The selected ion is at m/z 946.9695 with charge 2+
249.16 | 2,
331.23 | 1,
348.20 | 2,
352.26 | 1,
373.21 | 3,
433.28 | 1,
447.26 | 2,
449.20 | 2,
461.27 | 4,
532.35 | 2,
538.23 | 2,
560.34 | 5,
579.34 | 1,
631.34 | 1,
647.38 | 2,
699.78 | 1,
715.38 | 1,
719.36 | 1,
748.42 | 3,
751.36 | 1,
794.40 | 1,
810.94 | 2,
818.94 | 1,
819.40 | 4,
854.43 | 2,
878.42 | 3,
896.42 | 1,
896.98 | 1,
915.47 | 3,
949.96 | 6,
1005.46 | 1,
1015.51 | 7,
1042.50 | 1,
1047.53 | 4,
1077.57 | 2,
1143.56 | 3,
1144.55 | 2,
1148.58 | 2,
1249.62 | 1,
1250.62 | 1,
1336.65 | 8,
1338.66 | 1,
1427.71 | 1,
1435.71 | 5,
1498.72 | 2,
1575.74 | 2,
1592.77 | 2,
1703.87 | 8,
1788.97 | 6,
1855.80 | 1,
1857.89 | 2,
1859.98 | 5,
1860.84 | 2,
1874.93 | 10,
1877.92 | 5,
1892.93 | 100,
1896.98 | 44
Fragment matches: [(1015.51, "y9"), (461.27, "y4-NH3"), (1143.56, "y10"), (878.42, "b7"), (449.20, "b4"), (579.34, "y5"), (331.23, "y3"), (1427.71, "y12-NH3")]
Candidate sequences:
1) TSIM(ox)SK(hib)QYGSETFLAK | 40%
Observed mass: 1891.924 Da

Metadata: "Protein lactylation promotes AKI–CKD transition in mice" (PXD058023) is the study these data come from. Derived from Mus musculus. Sample details: material: kidney. Enzyme: trypsin. Source instrument: timsTOF Pro. Where isotope peaks gave a fragment's charge, it was converted to its singly charged m/z.